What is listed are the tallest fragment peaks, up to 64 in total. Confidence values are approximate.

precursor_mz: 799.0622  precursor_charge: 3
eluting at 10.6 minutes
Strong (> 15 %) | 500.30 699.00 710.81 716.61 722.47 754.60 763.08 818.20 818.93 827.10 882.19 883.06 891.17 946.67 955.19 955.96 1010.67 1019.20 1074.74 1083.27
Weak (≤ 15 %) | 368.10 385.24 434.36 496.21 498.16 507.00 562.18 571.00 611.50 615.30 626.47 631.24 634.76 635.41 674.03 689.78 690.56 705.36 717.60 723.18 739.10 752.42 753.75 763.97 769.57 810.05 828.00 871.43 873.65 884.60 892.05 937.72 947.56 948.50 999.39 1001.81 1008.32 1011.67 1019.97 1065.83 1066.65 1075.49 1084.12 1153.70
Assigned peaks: 500.30 y4, 571.00 y9 2+, 634.76 y10 2+, 699.00 y11 2+, 763.08 y12 2+, 827.10 y13 2+, 891.17 y14 2+, 955.19 y15 2+, 1019.20 y16 2+, 1083.27 y17 2+, 722.47 y17 3+, 615.30 b5, 871.43 b7, 999.39 b8, 385.24 y3-H2O
Call: TEQQQQQQQQQQQQQPQKK
Probability correct: 99%
Error: +0.5 ppm
Protein match: Uncharacterized protein (mhp493, Q600G2)
Species: Mesomycoplasma hyopneumoniae
Observed mass: 2394.165 Da
Residues whose order the peaks leave open: T1-E2, P16-K19

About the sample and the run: The study's record names Mesomycoplasma hyopneumoniae 232 and Mycoplasma feriruminatoris. Sample conditions: strain: 232; material: cells; medium: Hayflick medium without glucose with 0.5% sodium pyruvate; time: 48 h growth. Proteolytic enzyme: trypsin. Spectra were acquired by CID fragmentation; the instrument was LTQ Orbitrap Velos. Expect fragment mass errors of up to 0.5 m/z.